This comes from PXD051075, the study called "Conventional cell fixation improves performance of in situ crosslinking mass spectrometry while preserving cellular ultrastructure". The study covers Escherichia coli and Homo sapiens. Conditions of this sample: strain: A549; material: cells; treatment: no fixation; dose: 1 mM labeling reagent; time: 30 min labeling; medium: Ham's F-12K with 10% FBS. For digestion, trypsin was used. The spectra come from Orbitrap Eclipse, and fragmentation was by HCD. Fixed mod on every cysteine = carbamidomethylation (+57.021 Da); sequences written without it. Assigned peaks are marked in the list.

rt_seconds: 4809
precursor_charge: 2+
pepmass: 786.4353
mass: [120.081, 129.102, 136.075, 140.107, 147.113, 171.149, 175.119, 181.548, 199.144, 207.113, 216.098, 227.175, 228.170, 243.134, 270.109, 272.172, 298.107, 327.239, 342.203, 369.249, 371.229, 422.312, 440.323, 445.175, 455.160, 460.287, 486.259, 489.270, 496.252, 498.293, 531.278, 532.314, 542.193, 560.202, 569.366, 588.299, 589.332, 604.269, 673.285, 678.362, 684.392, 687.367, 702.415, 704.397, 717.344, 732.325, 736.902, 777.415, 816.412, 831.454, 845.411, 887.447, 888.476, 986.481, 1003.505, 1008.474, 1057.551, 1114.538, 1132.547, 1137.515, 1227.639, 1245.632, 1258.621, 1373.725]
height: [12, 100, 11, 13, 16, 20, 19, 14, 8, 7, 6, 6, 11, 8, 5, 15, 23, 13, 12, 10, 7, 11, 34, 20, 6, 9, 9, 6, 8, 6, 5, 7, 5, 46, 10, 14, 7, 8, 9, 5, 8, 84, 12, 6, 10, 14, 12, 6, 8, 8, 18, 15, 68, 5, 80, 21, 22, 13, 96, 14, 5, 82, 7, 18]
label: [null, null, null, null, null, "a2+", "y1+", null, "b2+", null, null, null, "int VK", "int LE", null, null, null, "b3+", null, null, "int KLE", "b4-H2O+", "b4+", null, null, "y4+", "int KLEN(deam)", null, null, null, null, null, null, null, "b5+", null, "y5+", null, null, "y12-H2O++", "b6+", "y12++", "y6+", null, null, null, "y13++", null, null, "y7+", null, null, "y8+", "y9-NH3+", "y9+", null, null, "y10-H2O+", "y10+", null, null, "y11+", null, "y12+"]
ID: VVKLEN(deam)GEIETIAR 0.99
Mods: deamidation on N6
Molecular formula: C68H118N18O24
Mass error: -0.4 ppm
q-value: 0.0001
Protein: Adipocyte plasma membrane-associated protein (APMAP, Q9HDC9)
Residues whose order the peaks leave open: T11-A13